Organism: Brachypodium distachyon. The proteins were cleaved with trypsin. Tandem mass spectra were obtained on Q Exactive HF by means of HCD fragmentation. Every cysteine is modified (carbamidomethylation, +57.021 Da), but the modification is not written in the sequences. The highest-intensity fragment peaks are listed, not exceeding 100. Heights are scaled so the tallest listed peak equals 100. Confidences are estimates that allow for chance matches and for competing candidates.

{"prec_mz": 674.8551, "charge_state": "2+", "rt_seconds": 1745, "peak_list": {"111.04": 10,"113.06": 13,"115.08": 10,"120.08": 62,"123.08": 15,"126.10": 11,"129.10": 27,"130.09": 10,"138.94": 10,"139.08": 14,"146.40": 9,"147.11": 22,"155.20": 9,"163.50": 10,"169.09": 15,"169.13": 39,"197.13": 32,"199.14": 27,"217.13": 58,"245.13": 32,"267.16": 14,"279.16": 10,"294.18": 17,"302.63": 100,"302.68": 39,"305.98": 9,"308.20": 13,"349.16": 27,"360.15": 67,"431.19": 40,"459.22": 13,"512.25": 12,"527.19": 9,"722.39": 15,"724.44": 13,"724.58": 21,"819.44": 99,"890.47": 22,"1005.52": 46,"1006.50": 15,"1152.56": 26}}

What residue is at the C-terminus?
K (lysine).

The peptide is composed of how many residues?
Residues: 12.

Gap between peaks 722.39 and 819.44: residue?
With a residue mass of 97.05, proline (P) matches the gap of 97.05.

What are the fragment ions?
147.11 -> y1; 294.18 -> y2; 512.25 -> y4; 722.39 -> y6; 819.44 -> y7; 1005.52 -> y9; 1152.56 -> y10; 197.13 -> b2; 459.22 -> b4; 129.10 -> y1-H2O; 130.09 -> y1-NH3; 169.13 -> a2; 308.20 -> int PPL; 360.15 -> int PFD; 431.19 -> int PFDA; 120.08 -> immonium F

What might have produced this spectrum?
VPFDAPPLSMFK [near certain, 99%]

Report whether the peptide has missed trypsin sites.
Missed sites: 0.

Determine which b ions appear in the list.
b2 and b4.

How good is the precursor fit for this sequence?
Error in ppm: +4.4 (calculated m/z 674.8521).

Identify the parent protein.
Fungal lipase-type domain-containing protein (LOC100843563, I1HLP5), residues 418 to 429.